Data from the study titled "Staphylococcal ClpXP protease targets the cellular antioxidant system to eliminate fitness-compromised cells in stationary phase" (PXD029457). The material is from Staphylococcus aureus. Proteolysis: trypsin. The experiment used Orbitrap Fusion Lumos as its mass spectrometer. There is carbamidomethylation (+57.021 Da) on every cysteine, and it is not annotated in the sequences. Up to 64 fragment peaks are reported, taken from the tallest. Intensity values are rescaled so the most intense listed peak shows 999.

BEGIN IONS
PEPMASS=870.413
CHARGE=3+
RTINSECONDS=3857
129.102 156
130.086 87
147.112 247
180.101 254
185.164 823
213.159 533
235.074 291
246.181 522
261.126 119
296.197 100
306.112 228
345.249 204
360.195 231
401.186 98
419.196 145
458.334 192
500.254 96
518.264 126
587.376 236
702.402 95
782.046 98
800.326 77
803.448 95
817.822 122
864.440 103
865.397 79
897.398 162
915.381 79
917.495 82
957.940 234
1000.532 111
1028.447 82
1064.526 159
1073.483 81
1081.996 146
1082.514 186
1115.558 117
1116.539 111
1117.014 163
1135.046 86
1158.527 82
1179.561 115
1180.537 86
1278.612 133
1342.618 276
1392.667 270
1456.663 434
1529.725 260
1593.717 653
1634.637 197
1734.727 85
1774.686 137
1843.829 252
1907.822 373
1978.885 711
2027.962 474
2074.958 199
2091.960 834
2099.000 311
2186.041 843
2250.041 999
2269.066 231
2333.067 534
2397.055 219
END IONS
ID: VLM(+15.99)SALANAEHNYDM(+15.99)NTDELVVK 99%
Modified residues: oxidation on M3 and oxidation on M15; Explained intensity: 83%; Source protein: Large ribosomal subunit protein uL22 (rplV, Q99S26); Position in protein: 50-72; Protein's organism: Staphylococcus aureus; Residues the ladder does not order: V1-L2, A7-N8, A9-E10
Peak identities:
y(1)-H2O 129.10
y(1)-NH3 130.09
y(1) 147.11
a(2) 185.16
b(2) 213.16
M(+15.99)S internal 235.07
y(2) 246.18
LM(+15.99) internal 261.13
b(3)-CH4SO 296.20
M(+15.99)SA internal 306.11
y(3) 345.25
b(3) 360.20
LM(+15.99)SA internal 419.20
y(4) 458.33
b(5)-H2O 500.25
b(5) 518.26
y(5) 587.38
y(6) 702.40
y(7) 803.45
y(15)++ 897.40
y(8) 917.50
y(9)-CH4SO 1000.53
y(9) 1064.53
y(19)-NH3++ 1073.48
y(19)++ 1082.00
y(10)-CH4SO 1115.56
y(20)-NH3++ 1117.01
y(10) 1179.56
y(11)-CH4SO 1278.61
y(11) 1342.62
y(12)-CH4SO 1392.67
y(12) 1456.66
y(13)-CH4SO 1529.73
y(13) 1593.72
b(17)-CH4SO 1843.83
b(17) 1907.82
y(17) 1978.89
y(18)-CH4SO 2027.96
y(18) 2091.96
y(19)-CH4SO 2099.00
y(20)-CH4SO 2186.04
y(20) 2250.04
y(21)-CH4SO 2333.07
y(21) 2397.06